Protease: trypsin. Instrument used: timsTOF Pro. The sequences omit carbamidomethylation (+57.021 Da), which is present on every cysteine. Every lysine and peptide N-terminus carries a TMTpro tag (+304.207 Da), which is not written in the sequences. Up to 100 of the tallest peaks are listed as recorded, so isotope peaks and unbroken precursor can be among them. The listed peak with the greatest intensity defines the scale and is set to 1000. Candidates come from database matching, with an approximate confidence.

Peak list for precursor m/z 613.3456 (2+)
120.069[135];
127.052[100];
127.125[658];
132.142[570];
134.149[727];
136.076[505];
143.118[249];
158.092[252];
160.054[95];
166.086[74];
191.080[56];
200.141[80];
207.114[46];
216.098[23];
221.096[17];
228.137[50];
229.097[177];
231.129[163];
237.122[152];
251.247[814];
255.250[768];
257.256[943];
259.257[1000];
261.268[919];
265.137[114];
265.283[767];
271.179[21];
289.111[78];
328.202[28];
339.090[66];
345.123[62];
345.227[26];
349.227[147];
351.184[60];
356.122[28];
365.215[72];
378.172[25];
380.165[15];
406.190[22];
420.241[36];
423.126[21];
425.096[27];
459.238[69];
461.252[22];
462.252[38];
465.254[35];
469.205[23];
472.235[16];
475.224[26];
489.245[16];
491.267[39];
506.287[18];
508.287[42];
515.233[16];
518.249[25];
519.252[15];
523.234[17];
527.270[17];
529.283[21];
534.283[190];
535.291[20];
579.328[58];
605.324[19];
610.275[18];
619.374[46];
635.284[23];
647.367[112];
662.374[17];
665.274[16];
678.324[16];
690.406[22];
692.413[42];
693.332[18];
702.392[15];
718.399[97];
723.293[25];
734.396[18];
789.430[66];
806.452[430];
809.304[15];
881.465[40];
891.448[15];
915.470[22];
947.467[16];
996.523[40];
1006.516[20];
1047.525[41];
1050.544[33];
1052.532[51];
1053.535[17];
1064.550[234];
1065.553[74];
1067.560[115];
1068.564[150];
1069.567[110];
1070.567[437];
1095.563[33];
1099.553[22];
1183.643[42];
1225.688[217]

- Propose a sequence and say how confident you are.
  {"DNIAYGLR": "firm, 98%"}

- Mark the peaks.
  345.227 y3, 508.287 y4, 579.328 y5, 692.413 y6, 806.452 y7, 420.241 b1, 534.283 b2, 647.367 b3, 718.399 b4, 881.465 b5, 158.092 y1-NH3, 271.179 y2-NH3, 328.202 y3-NH3, 491.267 y4-NH3, 789.430 y7-NH3, 506.287 a2, 619.374 a3, 690.406 a4, 1225.688 prec, 136.076 immonium Y, 127.125 reporter, 132.142 reporter, 134.149 reporter, 535.291 b2 isotope

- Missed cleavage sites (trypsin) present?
  The peptide contains none.

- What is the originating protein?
  Antigen peptide transporter 2 (H671_1g3227, A0A061IH93), residues 496 to 503; number of other genes with the same peptide: 1.

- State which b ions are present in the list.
  b1, b2, b3, b4 and b5.